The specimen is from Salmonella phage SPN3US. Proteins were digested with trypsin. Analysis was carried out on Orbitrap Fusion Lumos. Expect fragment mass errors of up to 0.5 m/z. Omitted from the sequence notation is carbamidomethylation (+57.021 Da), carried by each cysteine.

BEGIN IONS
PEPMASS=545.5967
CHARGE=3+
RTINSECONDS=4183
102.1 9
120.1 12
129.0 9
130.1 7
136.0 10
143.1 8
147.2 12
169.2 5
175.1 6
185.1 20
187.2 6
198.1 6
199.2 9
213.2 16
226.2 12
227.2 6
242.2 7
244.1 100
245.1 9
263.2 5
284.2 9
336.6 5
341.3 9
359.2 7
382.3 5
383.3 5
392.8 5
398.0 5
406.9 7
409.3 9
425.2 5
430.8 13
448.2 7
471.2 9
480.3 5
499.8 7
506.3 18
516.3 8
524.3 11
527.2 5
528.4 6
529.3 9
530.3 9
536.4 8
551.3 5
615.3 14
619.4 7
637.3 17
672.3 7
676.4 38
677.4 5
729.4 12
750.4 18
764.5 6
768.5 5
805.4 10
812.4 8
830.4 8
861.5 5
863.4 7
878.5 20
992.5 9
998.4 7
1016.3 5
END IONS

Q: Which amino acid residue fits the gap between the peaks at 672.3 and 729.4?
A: The peaks are 57.1 apart, matching glycine (G) with residue mass 57.0.

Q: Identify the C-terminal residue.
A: K, that is, lysine.

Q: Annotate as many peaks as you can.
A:
y_1 +K 147.2
y_2 +P 244.1
y_3 +D 359.2
y_4 +F 506.3
y_5 +I 619.4
y_6 +G 676.4
y_7 +E 805.4
b_6 615.3
b_7 +G 672.3
b_8 +G 729.4
b_9 +T 830.4
b_10²⁺ +E 480.3
b_11 +G 1016.3
y_1-H2O 129.0
y_2-H2O 226.2
b_9-H2O 812.4
b_10-H2O²⁺ 471.2
b_11-H2O 998.4
b_11-H2O²⁺ 499.8
a_5 516.3
immonium F 120.1
y_6 M+1 677.4

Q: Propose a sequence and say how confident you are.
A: M[+15.9949]PEGLAGGTEGIFDPK - 98%

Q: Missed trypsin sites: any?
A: No missed sites.